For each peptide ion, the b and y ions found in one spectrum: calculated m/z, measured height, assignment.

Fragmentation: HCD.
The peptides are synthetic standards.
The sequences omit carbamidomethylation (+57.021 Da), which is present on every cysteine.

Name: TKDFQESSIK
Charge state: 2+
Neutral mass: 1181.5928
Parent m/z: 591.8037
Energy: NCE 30
# m/z  I (%)  assignment
147.113  13  y1
230.150  24  b2
345.177  10  b3
347.229  4  y3
434.261  7  y4
492.245  2  b4
541.280  17  y9^2
563.304  9  y5
620.304  3  b5
691.362  8  y6
838.430  25  y7
923.411  4  b8
953.457  100  y8
1036.495  4  b9
//

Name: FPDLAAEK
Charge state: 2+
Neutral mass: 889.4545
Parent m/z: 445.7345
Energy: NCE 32
# m/z  I (%)  assignment
147.113  14  y1
245.128  5  b2
276.155  8  y2
347.193  16  y3
360.155  4  b3
372.200  100  y7^2
418.230  19  y4
473.239  1  b4
531.314  29  y5
615.314  2  b6
646.341  57  y6
743.393  42  y7
//

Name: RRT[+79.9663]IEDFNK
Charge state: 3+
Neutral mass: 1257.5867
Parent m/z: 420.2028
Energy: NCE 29
# m/z  I (%)  assignment
147.113  29  y1
157.108  6  b2^2
247.615  34  b3^2
261.156  9  y2
304.157  3  b4^2
313.210  4  b2
368.679  21  b5^2
408.224  13  y3
426.192  100  b6^2
499.726  18  b7^2
523.251  8  y4
556.748  9  b8^2
607.308  1  b4
652.294  7  y5
765.378  8  y6
851.377  6  b6
998.445  2  b7
//

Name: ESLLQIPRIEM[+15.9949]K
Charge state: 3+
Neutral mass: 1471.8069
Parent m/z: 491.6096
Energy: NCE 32
# m/z  I (%)  assignment
147.113  12  y1
217.082  10  b2
294.148  33  y2
330.166  2  b3
346.692  2  y5^2
395.218  57  y6^2
423.191  2  y3
443.250  3  b4
451.760  76  y7^2
515.789  95  y8^2
536.275  2  y4
572.331  100  y9^2
628.873  18  y10^2
672.389  6  y11^2
789.429  96  y6
902.513  23  y7
1030.571  10  y8
1143.655  1  y9
//

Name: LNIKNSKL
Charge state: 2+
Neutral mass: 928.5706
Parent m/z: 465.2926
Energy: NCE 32
# m/z  I (%)  assignment
132.102  19  y1
228.134  100  b2
260.197  11  y2
341.218  6  b3
347.229  8  y3
408.751  68  y7^2
461.272  24  y4
583.356  6  b5
589.367  60  y5
670.388  9  b6
702.451  45  y6
816.494  38  y7
//

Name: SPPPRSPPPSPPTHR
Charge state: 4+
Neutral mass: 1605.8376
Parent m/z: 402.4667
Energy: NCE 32
# m/z  I (%)  assignment
175.119  33  y1
185.092  30  b2
255.643  11  y4^2
268.153  31  b5^2
282.145  4  b3
304.169  51  y5^2
311.669  8  b6^2
312.178  8  y2
360.195  20  b7^2
408.722  30  b8^2
413.226  16  y3
444.738  3  y8^2
457.248  14  b9^2
500.764  3  b10^2
510.278  100  y4
535.299  8  b5
607.331  50  y5
622.331  5  b6
663.357  10  y12^2
694.363  16  y6
719.383  8  b7
791.416  16  y7
816.436  10  b8
888.469  2  y8
//

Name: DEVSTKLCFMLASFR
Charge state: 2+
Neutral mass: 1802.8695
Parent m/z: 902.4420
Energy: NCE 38
# m/z  I (%)  assignment
175.119  23  y1
245.077  100  b2
322.187  5  y2
344.145  22  b3
409.219  10  y3
431.177  7  b4
480.257  13  y4
593.341  14  y5
636.833  8  y10^2
687.357  1  y11^2
724.381  20  y6
730.873  1  y12^2
773.404  7  b7
871.449  28  y7
933.435  1  b8
1031.480  74  y8
1144.564  73  y9
1272.659  23  y10
1373.707  12  y11
1460.739  20  y12
//

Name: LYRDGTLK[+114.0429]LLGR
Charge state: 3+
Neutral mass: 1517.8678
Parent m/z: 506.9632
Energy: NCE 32
# m/z  I (%)  assignment
175.119  8  y1
229.658  1  y4^2
232.140  30  y2
277.155  1  b2
345.224  56  y3
350.727  10  y5^2
407.269  6  y6^2
433.256  3  b3
457.793  1  y7^2
458.309  100  y4
531.291  7  b8^2
548.283  7  b4
587.833  1  b9^2
605.304  4  b5
621.867  11  y10^2
700.446  30  y5
703.399  32  y11^2
706.352  27  b6
813.531  5  y6
819.436  32  b7
1061.574  6  b8
1174.658  1  b9
//

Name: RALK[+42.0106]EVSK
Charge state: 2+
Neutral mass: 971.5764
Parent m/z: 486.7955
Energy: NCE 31
# m/z  I (%)  assignment
147.113  68  y1
234.145  85  y2
256.171  15  b4^2
320.692  13  b5^2
333.213  18  y3
413.743  11  b7^2
462.256  12  y4
511.335  32  b4
632.361  15  y5
640.378  100  b5
739.446  61  b6
745.445  2  y6
816.483  6  y7
826.478  44  b7
//

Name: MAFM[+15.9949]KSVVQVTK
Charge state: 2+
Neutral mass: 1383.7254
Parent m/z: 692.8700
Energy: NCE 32
# m/z  I (%)  assignment
147.113  77  y1
203.085  51  b2
248.160  100  y2
347.229  43  y3
350.153  55  b3
444.779  10  y8^2
475.287  32  y4
497.189  19  b4
518.297  27  y9^2
519.759  12  b9^2
574.356  26  y5
591.831  54  y10^2
619.817  6  b11^2
625.284  7  b5
627.350  26  y11^2
673.424  21  y6
712.316  8  b6
760.456  85  y7
811.384  12  b7
888.551  54  y8
910.453  15  b8
1035.587  17  y9
1038.511  14  b9
1137.579  12  b10
1182.655  6  y10
//

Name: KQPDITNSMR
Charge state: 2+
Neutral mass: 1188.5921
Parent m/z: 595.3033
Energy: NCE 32
# m/z  I (%)  assignment
175.119  4  y1
257.161  11  b2
467.227  7  y8^2
507.234  3  y4
608.282  7  y5
721.366  14  y6
836.393  5  y7
933.446  100  y8
1061.504  5  y9
//

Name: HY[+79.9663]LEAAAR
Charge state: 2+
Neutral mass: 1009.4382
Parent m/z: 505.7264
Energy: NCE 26
# m/z  I (%)  assignment
175.119  16  y1
246.156  6  y2
317.193  6  y3
381.096  46  b2
388.230  15  y4
494.180  8  b3
517.273  14  y5
623.223  10  b4
630.357  64  y6
694.260  7  b5
765.297  10  b6
836.334  12  b7
873.387  100  y7
//